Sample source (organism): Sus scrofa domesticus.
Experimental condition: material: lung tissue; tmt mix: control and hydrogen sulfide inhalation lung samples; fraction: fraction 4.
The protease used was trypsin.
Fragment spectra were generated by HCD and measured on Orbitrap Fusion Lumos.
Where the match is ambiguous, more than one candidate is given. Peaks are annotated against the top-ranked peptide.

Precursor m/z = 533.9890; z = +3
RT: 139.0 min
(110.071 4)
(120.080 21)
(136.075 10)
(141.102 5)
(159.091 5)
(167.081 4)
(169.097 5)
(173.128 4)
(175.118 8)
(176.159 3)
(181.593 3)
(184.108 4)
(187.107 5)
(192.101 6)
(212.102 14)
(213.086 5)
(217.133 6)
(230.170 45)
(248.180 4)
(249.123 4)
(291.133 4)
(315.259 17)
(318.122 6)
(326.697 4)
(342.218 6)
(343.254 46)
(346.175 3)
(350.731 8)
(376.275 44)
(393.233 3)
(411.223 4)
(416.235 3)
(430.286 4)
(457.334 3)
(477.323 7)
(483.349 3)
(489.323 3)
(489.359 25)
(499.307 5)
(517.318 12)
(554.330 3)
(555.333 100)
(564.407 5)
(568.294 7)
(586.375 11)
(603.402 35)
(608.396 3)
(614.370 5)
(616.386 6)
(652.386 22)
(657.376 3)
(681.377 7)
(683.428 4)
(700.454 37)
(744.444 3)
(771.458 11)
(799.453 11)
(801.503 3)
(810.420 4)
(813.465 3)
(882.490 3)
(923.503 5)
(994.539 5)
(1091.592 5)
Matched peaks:
376.275: y1
489.359: y2
603.402: y3
700.454: y4
350.731: y4 2+
801.503: y5
343.254: b1
555.333: b3
652.386: b4
799.453: b5
586.375: y3-NH3
683.428: y4-NH3
342.218: y4-NH3 2+
882.490: b6-H2O
315.259: a1
771.458: a5
184.108: internal-PN-CO
212.102: internal-PN
213.086: internal-PD
249.123: internal-FT
346.175: internal-PFT
120.080: Imm-F
230.170: tag ion
Candidate sequences:
* [+229.1629]-LPDPFTPNLK[+229.1629] (confidence 99%)
Modifications: a TMT 6/10/11-plex tag on the N-terminus and a TMT 6/10/11-plex tag on K10; Elemental formula: C70[13C]8H124N14[15N]2O19; Theoretical neutral mass: 1598.9438 Da; Explained intensity: 71%; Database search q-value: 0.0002; From protein: CCR4-NOT transcription complex subunit 1 (CNOT1, A0A0B8RTU0); Position in protein: 2141-2150; Species: Sus scrofa; Residues whose order the peaks leave open: P2-D3
Another precursor seems to contribute: [+229.1629]-ISSVQSIVPALEIANAHR [z=4] - y1 175.118, b2 430.286, b3 517.318, y5 568.294, b4 616.386, y6 681.377, b5 744.444, y7 810.420, y8 923.503, y9 994.539, y10 1091.592